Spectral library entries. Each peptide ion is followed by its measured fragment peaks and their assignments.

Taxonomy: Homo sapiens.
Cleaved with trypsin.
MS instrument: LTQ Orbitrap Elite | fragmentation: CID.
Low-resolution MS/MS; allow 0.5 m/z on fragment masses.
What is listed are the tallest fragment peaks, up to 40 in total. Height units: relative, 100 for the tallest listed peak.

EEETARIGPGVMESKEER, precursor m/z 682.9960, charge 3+
361.40, 9.48
463.77, 10.91
489.54, 31.96
545.49, 11.32
586.56, 13.56
589.61, 9.69
595.74, 12.24
600.54, 11.08
602.45, 9.78
604.29, 100.00
605.23, 37.04
606.58, 9.85
609.51, 78.96 "y11^2"
641.27, 10.44
643.41, 15.16
652.21, 16.00
657.06, 9.35
658.07, 9.67
666.36, 86.77 "y12^2"
700.54, 12.19 "b13^2"
701.40, 10.10
708.61, 9.17
717.64, 42.31
718.60, 13.61
719.53, 15.23
722.55, 20.07
723.22, 12.94
777.81, 9.54
780.09, 12.48 "y14^2"
801.86, 11.69
830.70, 19.76 "y15^2"
844.42, 9.59
872.01, 11.20
901.72, 9.71
928.45, 9.31
937.41, 29.64 "b17^2"
959.84, 11.43 "y17^2"
1151.03, 9.67
1217.48, 15.95
1218.92, 12.49
Probability correct: 0.98